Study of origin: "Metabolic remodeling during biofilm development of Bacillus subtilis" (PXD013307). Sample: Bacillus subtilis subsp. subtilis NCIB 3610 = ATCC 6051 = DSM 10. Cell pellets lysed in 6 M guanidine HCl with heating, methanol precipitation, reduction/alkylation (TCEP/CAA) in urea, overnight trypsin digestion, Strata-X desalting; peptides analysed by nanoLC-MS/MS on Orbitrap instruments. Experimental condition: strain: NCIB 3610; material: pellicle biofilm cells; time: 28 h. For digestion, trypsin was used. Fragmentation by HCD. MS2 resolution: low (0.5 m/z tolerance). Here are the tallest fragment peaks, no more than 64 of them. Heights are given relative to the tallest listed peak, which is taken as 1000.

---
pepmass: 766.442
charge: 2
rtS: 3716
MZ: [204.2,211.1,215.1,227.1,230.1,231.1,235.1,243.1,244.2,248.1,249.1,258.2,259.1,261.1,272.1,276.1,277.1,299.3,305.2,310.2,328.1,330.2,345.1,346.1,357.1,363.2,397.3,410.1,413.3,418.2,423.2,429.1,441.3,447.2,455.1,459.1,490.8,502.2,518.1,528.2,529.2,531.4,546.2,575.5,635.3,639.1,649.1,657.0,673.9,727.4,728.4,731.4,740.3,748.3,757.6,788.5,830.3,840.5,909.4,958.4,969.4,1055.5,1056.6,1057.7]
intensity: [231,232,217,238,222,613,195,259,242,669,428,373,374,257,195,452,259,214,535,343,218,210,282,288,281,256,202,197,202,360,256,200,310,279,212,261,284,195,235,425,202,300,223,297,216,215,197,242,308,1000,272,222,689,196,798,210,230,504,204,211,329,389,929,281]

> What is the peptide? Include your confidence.
QFSLSELPVLITGK (prob. 0.99)

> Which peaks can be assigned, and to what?
204.2 = y(2), 248.1 = a(2), 258.2 = b(2)-18, 259.1 = b(2)-17, 276.1 = b(2), 305.2 = y(3), 345.1 = b(3)-18, 346.1 = b(3)-17, 363.2 = b(3), 418.2 = y(4), 459.1 = b(4)-17, 531.4 = y(5), 546.2 = b(5)-17, 727.4 = y(7), 728.4 = y(7) iso1, 757.6 = precursor-18(2+), 840.5 = y(8), 969.4 = y(9), 1056.6 = y(10), 1057.7 = y(10) iso1

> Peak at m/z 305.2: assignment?
Ion y(3) is the peak at m/z 305.2: the last 3 residues (TGK), charge 1+.

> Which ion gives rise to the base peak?
The signal at m/z 727.4 is annotated y(7): the last 7 residues (PVLITGK), charge 1+.

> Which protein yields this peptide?
Putative sigma L-dependent transcriptional regulator YplP (yplP, P54156), residues 29 to 42.

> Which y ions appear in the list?
y2, y3, y4, y5, y7, y8, y9 and y10.